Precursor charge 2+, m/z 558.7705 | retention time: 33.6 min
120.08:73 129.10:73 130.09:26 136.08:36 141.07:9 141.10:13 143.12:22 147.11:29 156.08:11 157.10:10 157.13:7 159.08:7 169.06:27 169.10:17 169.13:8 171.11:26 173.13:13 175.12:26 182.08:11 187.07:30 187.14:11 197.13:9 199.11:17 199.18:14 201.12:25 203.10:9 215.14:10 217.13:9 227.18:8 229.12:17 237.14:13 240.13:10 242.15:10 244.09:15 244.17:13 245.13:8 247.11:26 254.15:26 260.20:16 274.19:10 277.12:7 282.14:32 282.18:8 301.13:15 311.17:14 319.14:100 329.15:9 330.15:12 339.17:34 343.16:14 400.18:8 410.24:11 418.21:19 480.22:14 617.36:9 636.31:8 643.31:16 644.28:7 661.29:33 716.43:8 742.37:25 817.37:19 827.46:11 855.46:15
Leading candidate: EGLGVNEVHY [near certain]
Modified residues: none; Formula: C49H73N13O17; Error: +1.5 ppm; Explained intensity: 32%; Cleavages seen: 5 of 9; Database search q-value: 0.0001; Peptide ends: one end was not made by the enzyme
Peak labels:
120.08 73 unknown
129.10 73 unknown
130.09 26 unknown
136.08 36 immonium Y
141.07 9 unknown
141.10 13 unknown
143.12 22 unknown
147.11 29 unknown
156.08 11 unknown
157.10 10 unknown
157.13 7 unknown
159.08 7 a2
169.06 27 b2-18
169.10 17 unknown
169.13 8 unknown
171.11 26 unknown
173.13 13 unknown
175.12 26 unknown
182.08 11 y1
187.07 30 b2
187.14 11 unknown
197.13 9 unknown
199.11 17 unknown
199.18 14 unknown
201.12 25 unknown
203.10 9 unknown
215.14 10 unknown
217.13 9 unknown
227.18 8 unknown
229.12 17 unknown
237.14 13 unknown
240.13 10 unknown
242.15 10 unknown
244.09 15 unknown
244.17 13 unknown
245.13 8 unknown
247.11 26 unknown
254.15 26 unknown
260.20 16 unknown
274.19 10 unknown
277.12 7 unknown
282.14 32 b3-18
282.18 8 unknown
301.13 15 y2-18
311.17 14 unknown
319.14 100 y2
329.15 9 unknown
330.15 12 unknown
339.17 34 b4-18
343.16 14 internal VNE
400.18 8 internal GVNE
410.24 11 unknown
418.21 19 y3
480.22 14 internal NEVH
617.36 9 unknown
636.31 8 unknown
643.31 16 unknown
644.28 7 unknown
661.29 33 y5
716.43 8 unknown
742.37 25 unknown
817.37 19 unknown
827.46 11 unknown
855.46 15 unknown

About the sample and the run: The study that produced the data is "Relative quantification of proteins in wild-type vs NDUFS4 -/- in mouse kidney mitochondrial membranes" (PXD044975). The sample analysed here came from Mus musculus. Experimental condition: material: kidney mitochondrial membranes; genotype: Ndufs4 knockout (-/-); health: Leigh syndrome model; time: age 4-5 weeks. Cleaved with trypsin. Mass spectrometer Q Exactive HF, fragmentation HCD.